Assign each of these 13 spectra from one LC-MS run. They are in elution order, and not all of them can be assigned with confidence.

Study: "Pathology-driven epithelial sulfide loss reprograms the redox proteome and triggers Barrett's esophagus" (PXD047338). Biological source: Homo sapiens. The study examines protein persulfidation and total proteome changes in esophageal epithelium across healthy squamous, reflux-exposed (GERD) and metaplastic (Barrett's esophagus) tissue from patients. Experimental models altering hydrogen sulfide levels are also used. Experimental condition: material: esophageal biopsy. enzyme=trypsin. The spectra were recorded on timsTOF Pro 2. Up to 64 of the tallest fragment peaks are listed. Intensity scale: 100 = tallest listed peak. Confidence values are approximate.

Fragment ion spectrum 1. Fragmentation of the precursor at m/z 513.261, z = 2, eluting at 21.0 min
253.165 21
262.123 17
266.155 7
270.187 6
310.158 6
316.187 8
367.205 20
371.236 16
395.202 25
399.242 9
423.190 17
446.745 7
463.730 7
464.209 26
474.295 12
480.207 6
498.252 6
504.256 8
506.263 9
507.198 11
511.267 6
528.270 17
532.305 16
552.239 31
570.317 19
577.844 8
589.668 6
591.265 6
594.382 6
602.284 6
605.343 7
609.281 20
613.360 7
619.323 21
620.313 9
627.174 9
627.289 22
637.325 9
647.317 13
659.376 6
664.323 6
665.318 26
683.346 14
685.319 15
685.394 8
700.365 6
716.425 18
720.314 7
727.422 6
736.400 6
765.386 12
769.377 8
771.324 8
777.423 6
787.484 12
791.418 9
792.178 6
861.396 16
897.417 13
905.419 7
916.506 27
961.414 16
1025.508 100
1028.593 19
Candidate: no confident match

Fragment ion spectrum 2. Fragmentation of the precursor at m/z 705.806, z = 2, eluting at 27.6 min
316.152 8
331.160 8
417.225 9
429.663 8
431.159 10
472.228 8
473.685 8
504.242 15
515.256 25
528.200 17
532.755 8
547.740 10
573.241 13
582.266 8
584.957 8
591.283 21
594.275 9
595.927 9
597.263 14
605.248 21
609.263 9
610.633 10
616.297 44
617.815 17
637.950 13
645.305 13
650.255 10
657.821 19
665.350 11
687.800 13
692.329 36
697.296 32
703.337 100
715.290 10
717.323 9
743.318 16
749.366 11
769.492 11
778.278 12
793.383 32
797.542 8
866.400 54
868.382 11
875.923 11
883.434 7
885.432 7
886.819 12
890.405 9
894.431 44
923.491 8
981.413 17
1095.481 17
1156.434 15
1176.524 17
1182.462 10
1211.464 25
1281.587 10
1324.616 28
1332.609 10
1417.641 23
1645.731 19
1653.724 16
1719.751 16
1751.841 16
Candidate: SLDNN[Deamidated]YSTPNER (0.95)
Chemical formula: C57H87N17O25; Explained intensity: 30%; Cleavages seen: 6 of 11; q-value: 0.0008; Species: Homo sapiens
Assignments:
316.15  b(3)
515.26  y(4)
528.20  b(5)-NH3
616.30  y(5)
697.30  p-NH3 2+
703.34  y(6)
778.28  b(7)-NH3
866.40  y(7)
981.41  y(8)
1095.48  y(9)

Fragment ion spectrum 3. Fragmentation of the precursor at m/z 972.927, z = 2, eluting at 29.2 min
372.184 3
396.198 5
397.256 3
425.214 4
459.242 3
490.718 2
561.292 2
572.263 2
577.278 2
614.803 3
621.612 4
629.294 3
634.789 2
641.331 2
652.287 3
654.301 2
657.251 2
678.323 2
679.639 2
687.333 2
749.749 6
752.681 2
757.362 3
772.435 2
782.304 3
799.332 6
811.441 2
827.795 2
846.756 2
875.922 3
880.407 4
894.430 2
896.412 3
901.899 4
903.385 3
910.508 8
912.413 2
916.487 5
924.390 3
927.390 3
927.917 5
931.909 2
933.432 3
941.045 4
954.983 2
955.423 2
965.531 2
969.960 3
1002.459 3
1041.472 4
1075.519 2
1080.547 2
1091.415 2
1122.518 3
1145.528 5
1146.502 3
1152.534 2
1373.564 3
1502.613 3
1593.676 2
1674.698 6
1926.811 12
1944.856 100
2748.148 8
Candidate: AAQTAEDAM[Dioxidation]QIMEQM[Oxidation]TK (0.35) / AAQTAEDAM[Dioxidation]QIM[Oxidation]EQMTK (0.05)
Assignments (top candidate):
372.18  b(4)
425.21  b(5)-H2O
572.26  b(6)
652.29  y(5)
896.41  y(7)
901.90  y(15) 2+
1373.56  y(11)
1502.61  y(12)
1674.70  y(14)

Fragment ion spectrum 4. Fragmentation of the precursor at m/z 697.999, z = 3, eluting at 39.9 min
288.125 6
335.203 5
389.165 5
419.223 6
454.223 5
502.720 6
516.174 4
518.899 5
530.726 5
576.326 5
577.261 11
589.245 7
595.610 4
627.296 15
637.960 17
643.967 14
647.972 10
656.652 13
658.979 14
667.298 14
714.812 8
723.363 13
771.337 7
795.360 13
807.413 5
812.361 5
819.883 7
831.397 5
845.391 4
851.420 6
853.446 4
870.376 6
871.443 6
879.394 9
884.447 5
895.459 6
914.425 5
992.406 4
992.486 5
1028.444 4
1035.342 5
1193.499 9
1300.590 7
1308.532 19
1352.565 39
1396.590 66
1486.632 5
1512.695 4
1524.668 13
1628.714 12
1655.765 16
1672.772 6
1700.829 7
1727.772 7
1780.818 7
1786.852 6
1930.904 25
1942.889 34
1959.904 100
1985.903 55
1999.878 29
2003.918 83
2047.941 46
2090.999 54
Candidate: SAELNKEVSTNTAM[Oxidation]IQTSK with an aluminium ion in place of three protons (+23.958 Da) (unlocalised) (0.40)
Assignments:
576.33  y(5)
667.30  b(6)
723.36  y(6)
870.38  b(16)-H2O 2+
879.39  b(16) 2+
895.46  y(8)
992.49  y(9)-NH3
1352.57  b(13)-NH3

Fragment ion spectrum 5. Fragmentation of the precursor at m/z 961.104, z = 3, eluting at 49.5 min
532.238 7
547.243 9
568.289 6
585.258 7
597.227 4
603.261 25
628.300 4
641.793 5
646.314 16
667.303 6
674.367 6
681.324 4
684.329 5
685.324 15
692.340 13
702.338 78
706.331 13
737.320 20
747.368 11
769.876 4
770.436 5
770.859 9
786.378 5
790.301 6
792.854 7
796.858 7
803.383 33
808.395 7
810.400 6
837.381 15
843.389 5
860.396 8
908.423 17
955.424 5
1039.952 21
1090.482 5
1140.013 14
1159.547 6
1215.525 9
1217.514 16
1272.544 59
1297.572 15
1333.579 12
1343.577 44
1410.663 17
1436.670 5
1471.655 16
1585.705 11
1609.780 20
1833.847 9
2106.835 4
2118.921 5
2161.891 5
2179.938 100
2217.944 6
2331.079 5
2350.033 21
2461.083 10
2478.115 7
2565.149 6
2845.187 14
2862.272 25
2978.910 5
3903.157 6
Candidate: SQTSQAVTGGHTQIQAGSHT[Formyl]ETVEQDR (0.15) / SQTSQAVTGGHT[Formyl]QIQAGSHTETVEQDR (0.10) / SQTSQAVTGGHTQIQAGS[Formyl]HTETVEQDR (0.10)
Assignments (top candidate):
532.24  b(5)
547.24  y(4)
585.26  b(6)-H2O
603.26  b(6)
628.30  y(5)-H2O
646.31  y(5)
684.33  b(7)-H2O
685.32  b(7)-NH3
702.34  b(7)
747.37  y(6)
786.38  b(8)-NH3
803.38  b(8)
843.39  b(9)-NH3
860.40  b(9)
955.42  p-NH3 3+
1039.95  y(19) 2+
1090.48  y(20) 2+
1140.01  y(21) 2+
1159.55  b(23)-NH3 2+
2179.94  y(20)
2461.08  y(23)-NH3
2478.12  y(23)
2565.15  y(24)

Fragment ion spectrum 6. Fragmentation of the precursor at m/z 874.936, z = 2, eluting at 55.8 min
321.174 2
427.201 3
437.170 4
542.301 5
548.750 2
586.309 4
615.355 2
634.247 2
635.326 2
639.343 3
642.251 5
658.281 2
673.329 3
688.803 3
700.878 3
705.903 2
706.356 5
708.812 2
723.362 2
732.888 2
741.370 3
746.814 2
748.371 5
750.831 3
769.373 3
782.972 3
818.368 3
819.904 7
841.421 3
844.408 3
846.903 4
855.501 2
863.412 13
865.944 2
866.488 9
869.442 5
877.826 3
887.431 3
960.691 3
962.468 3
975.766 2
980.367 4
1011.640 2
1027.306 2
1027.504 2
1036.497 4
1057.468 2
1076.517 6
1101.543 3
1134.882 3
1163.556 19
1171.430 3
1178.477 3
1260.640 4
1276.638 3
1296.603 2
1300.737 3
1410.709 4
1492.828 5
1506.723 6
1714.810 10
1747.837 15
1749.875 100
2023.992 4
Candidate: ELTEISNVDVETQSGK (0.90)
Chemical formula: C72H121N19O31; Explained intensity: 19%; Cleavages seen: 7 of 15; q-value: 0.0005; Species: Homo sapiens
Assignments:
586.31  b(5)
673.33  b(6)
748.37  y(7)
769.37  b(7)-H2O
863.41  y(8)
869.44  b(8)-NH3
962.47  y(9)
1076.52  y(10)
1163.56  y(11)
1276.64  y(12)
1506.72  y(14)

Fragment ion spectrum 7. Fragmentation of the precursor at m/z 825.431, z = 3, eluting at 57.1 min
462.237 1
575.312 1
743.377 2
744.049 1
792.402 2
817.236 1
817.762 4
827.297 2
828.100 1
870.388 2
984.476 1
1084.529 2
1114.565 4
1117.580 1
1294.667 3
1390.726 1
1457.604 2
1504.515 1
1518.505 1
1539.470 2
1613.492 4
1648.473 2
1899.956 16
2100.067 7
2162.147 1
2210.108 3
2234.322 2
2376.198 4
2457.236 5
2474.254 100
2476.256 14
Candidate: no reliable match

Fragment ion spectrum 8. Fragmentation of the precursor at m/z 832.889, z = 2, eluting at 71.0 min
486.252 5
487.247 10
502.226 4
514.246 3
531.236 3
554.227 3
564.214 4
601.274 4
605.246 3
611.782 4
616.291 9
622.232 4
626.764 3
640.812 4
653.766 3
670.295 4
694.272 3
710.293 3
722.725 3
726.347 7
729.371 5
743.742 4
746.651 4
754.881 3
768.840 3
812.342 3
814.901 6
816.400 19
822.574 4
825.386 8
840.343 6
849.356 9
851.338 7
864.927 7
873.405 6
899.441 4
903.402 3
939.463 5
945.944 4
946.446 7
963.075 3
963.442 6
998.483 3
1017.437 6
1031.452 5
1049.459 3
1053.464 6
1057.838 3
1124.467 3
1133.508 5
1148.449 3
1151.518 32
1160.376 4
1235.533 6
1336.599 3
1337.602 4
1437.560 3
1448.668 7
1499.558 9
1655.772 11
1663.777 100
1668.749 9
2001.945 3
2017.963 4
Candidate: VDIDAPDVSIEGPDAK and an aluminium ion in place of three protons (+23.958 Da), position not fixed by the fragments (0.90)
Species: Homo sapiens
Assignments:
486.25  a(5)
487.25  y(5)
514.25  b(5)
611.78  y(12) 2+
616.29  y(6)
729.37  y(7)
816.40  y(8)
849.36  b(8)
1031.45  b(10)-H2O
1049.46  b(10)
1133.51  y(11)-H2O
1151.52  y(11)
1235.53  b(12)
1337.60  y(13)

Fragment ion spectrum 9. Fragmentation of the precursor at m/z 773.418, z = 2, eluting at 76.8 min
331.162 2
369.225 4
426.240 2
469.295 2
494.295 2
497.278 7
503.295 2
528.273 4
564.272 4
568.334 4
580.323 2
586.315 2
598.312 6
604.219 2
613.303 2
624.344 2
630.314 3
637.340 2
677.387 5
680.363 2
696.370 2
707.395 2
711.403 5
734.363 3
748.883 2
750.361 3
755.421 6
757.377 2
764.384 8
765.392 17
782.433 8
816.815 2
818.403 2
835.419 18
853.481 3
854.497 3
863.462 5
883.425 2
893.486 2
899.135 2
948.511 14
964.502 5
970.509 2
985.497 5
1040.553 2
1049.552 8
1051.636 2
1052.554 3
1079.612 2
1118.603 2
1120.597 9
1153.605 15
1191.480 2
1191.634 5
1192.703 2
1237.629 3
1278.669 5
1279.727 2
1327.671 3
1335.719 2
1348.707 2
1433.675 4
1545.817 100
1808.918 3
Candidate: PGLSAATLASLGGTSSR (0.99)
Chemical formula: C64H112N20O24; Explained intensity: 58%; Cleavages seen: 9 of 16; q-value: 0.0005; Species: Homo sapiens
Assignments:
331.16  int(SAAT)
426.24  b(5)
497.28  b(6)
564.27  y(6)
598.31  b(7)
696.37  y(15) 2+
711.40  b(8)
764.38  y(8)
782.43  b(9)
818.40  y(9)-NH3
835.42  y(9)
948.51  y(10)
1049.55  y(11)
1120.60  y(12)
1191.63  y(13)
1278.67  y(14)
1545.82  p

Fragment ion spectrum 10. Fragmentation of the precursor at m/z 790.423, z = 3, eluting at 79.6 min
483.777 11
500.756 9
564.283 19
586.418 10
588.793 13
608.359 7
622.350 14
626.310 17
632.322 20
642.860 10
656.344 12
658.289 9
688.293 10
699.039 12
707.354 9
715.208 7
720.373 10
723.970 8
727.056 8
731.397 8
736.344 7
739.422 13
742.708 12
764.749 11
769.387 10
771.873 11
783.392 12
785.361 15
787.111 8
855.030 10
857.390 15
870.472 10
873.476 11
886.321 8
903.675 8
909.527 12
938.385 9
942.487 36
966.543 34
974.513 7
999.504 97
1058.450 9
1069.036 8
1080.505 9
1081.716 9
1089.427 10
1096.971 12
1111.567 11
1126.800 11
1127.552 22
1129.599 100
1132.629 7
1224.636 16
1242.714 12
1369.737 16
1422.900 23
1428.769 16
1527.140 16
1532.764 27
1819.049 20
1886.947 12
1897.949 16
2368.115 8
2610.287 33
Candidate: LRNNQLVAGYLQGPNVNLEEK (0.90)
Chemical formula: C103H169N31O33; Explained intensity: 39%; Cleavages seen: 9 of 20; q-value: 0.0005; Species: Homo sapiens
Assignments:
483.78  b(9) 2+
564.28  y(10) 2+
632.32  y(5)
731.40  y(6)
739.42  b(6)
909.53  b(8)
942.49  y(8)
966.54  b(9)
974.51  b(18)-NH3 2+
999.50  y(9)
1127.55  y(10)
1129.60  b(10)
1242.71  b(11)

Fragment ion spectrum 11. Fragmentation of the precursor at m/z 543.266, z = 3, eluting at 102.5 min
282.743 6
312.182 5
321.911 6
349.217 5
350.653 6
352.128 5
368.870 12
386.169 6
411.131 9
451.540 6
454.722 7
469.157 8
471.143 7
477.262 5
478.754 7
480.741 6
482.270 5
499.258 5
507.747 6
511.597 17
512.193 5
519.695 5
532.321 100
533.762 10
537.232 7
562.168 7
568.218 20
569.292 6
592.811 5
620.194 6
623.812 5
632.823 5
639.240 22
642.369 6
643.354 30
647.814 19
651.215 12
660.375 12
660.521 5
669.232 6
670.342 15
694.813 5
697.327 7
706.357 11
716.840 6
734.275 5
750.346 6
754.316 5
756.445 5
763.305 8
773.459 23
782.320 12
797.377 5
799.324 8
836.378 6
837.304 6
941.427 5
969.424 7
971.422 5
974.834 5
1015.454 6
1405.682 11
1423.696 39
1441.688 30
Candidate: SVEEVASEIQPFLR plus an aluminium ion in place of three protons (+23.958 Da), site not determined (0.40)
Assignments:
469.16  b(4)
532.32  y(4)
568.22  b(5)
643.35  y(5)-NH3
660.38  y(5)
756.45  y(6)-NH3
773.46  y(6)
837.30  b(8)-H2O
1423.70  y(12)-H2O
1441.69  y(12)

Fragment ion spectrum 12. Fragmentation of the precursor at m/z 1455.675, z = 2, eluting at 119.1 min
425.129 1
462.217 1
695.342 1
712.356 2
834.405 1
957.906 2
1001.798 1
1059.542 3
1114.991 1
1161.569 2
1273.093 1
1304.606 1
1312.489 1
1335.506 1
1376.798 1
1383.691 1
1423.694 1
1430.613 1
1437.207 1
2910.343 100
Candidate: ASPTQNLFLSPWSISSTMAM[Dioxidation]VYM[Oxidation]GSR (0.10) / ASPTQNLFLSPWSISSTM[Oxidation]AMVYM[Dioxidation]GSR (0.10) / ASPTQNLFLSPW[Dioxidation]SISSTM[Oxidation]AMVYMGSR (0.05) / ASPTQNLFLSPWSISSTM[Oxidation]AM[Dioxidation]VYMGSR (0.05)
Assignments (top candidate):
695.34  b(7)-NH3
712.36  b(7)
1059.54  b(10)
2910.34  p

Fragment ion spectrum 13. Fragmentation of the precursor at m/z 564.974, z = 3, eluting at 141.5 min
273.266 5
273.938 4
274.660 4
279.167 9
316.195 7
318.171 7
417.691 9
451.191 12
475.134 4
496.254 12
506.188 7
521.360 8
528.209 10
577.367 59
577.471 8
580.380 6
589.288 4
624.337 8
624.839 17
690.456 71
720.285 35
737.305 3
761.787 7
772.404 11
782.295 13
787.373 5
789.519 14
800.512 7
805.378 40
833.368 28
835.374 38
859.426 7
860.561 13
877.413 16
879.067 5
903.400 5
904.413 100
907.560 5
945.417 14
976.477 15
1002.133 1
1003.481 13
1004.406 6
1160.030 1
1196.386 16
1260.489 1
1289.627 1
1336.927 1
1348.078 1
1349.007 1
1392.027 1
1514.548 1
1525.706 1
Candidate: AVQQPDGLAVLGIFLK with an aluminium ion in place of three protons (+23.958 Da) (unlocalised) (0.40)
Assignments:
577.37  y(5)
624.84  y(12)-H2O 2+
690.46  y(6)
720.29  b(7)
789.52  y(7)
805.38  a(8)
833.37  b(8)
860.56  y(8)
904.41  b(9)
1003.48  b(10)